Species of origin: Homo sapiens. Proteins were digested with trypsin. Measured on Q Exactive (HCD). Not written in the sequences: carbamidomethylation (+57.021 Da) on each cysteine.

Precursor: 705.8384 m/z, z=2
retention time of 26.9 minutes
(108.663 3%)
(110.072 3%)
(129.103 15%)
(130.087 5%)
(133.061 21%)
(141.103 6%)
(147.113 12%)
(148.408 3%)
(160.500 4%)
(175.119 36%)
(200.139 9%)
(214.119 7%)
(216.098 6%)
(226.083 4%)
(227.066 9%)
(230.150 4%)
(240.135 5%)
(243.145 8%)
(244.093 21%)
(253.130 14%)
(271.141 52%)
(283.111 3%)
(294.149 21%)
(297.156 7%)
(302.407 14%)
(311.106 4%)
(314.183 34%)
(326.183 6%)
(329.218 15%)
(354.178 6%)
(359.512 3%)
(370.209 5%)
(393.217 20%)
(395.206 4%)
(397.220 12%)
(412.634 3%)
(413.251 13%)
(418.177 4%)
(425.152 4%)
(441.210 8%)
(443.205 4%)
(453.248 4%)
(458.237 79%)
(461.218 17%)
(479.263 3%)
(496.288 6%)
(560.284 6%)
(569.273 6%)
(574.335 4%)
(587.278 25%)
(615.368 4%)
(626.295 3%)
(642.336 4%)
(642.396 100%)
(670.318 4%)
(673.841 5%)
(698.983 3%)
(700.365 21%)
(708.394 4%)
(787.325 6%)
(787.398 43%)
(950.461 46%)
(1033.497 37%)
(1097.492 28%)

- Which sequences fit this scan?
  AK(+114.04)M(+15.99)YSIEPADR
Estimated confidence: 0.99

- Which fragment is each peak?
  y1 175.119
internal-M(+15.99)Y-CO 283.111
b2-NH3 297.156
internal-M(+15.99)Y 311.106
b2 314.183
b3-CH4SO 397.220
y4-NH3 441.210
b3-H2O 443.205
y4 458.237
b3 461.218
b4-CH4SO 560.284
y5-H2O 569.273
y5 587.278
y10^2 670.318
p-CH4SO^2 673.841
y6 700.365
y7 787.398
y8 950.461
y9-CH4SO 1033.497
y9 1097.492

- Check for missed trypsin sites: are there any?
  No missed cleavages.